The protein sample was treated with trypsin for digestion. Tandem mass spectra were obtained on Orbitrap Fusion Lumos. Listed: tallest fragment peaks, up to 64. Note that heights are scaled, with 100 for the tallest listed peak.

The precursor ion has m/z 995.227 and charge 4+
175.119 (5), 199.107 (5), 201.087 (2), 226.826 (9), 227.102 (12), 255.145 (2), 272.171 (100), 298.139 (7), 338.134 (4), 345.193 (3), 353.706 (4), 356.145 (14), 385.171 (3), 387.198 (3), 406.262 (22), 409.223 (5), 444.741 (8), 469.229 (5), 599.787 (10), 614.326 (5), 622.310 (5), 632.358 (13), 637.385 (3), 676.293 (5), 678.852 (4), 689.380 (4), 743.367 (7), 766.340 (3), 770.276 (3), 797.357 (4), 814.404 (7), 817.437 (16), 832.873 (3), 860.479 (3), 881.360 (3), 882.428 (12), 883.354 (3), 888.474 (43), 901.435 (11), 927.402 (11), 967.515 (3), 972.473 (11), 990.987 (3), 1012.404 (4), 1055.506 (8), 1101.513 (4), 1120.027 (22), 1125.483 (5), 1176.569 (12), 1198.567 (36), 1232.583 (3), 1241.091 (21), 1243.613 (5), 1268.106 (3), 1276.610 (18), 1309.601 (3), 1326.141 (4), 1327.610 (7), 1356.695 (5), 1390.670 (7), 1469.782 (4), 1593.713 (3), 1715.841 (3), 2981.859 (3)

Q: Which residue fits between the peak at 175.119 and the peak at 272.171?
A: A gap of 97.052 fits proline (P), residue mass 97.053.

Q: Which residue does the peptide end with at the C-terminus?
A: R = arginine.

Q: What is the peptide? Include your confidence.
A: [TMTpro]-TPEGQAPEEIIMDQHEEIEAVEPEASAEQVDPR - secure

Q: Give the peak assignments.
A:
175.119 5 y_1
199.107 5 int PE-CO
201.087 2 int EA
226.826 9 ?
227.102 12 int PE
255.145 2 y_2-NH3
272.171 100 y_2
298.139 7 int APE
338.134 4 int PEE-H2O
345.193 3 ?
353.706 4 ?
356.145 14 int PEE
385.171 3 int PEAS
387.198 3 y_3
406.262 22 b_1
409.223 5 ?
444.741 8 ?
469.229 5 int PEEI
599.787 10 y_11^2
614.326 5 y_5
622.310 5 ?
632.358 13 b_3
637.385 3 ?
676.293 5 ?
678.852 4 ?
689.380 4 b_4
743.367 7 y_6
766.340 3 ?
770.276 3 ?
797.357 4 ?
814.404 7 y_7
817.437 16 b_5
832.873 3 ?
860.479 3 a_6
881.360 3 ?
882.428 12 ?
883.354 3 ?
888.474 43 b_6
901.435 11 y_8
927.402 11 ?
967.515 3 b_7-H2O
972.473 11 y_9
990.987 3 b_15^2
1012.404 4 ?
1055.506 8 b_16^2
1101.513 4 y_10
1120.027 22 b_17^2
1125.483 5 ?
1176.569 12 b_18^2
1198.567 36 y_11
1232.583 3 b_19-NH3^2
1241.091 21 b_19^2
1243.613 5 b_9
1268.106 3 b_20-NH3^2
1276.610 18 b_20^2
1309.601 3 y_12-H2O
1326.141 4 b_21^2
1327.610 7 y_12
1356.695 5 b_10
1390.670 7 b_22^2
1469.782 4 b_11
1593.713 3 ?
1715.841 3 b_13
2981.859 3 ?